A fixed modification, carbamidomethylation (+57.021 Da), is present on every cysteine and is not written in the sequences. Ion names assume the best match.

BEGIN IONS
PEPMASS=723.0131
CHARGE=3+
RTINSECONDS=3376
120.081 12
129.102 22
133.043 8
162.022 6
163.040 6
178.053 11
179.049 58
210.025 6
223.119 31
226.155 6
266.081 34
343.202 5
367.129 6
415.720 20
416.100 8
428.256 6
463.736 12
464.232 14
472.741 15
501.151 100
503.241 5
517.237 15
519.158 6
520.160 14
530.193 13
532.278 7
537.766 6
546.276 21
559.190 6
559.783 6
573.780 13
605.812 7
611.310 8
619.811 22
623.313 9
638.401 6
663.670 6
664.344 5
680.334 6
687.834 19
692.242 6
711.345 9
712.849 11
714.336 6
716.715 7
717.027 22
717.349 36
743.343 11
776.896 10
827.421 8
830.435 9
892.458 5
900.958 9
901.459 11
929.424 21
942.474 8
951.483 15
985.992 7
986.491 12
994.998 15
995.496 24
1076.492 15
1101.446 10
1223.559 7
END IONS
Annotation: 179.05 = y1, 266.08 = y2, 367.13 = y3, 743.34 = y6, 929.42 = y7, 1076.49 = y8, 1223.56 = y9, 830.44 = b7, 415.72 = b7^2+, 472.74 = b8^2+, 546.28 = b9^2+, 619.81 = b10^2+, 712.85 = b11^2+, 776.90 = b12^2+, 827.42 = b13^2+, 900.96 = b14^2+, 951.48 = b15^2+, 995.00 = b16^2+, 463.74 = b8-H2O^2+, 464.23 = b8-NH3^2+, 537.77 = b9-NH3^2+, 942.47 = b15-H2O^2+, 985.99 = b16-H2O^2+, 986.49 = b16-NH3^2+, 120.08 = immonium F, 133.04 = immonium C(cam), 901.46 = b14^2+ isotope, 995.50 = b16^2+ isotope
Interpretation: ERKAGCKNFFWKTFTSC
Certainty: almost certain, 99%
Alternative assignments: n/a
PTMs: only the fixed ones | Error: +1.6 ppm | Intensity explained: 48% | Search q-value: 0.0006 | Protein match: Somatostatin (SST, P61278) | Location: 100-116 | Protein's organism: Homo sapiens | Residues the ladder does not order: E1-K7

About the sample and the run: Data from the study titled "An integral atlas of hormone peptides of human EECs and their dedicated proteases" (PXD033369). Species of origin: Homo sapiens. Experimental condition: genotype: CPE knockout. Which protease was used? None; the peptides were measured undigested. Run on Orbitrap Exploris 480.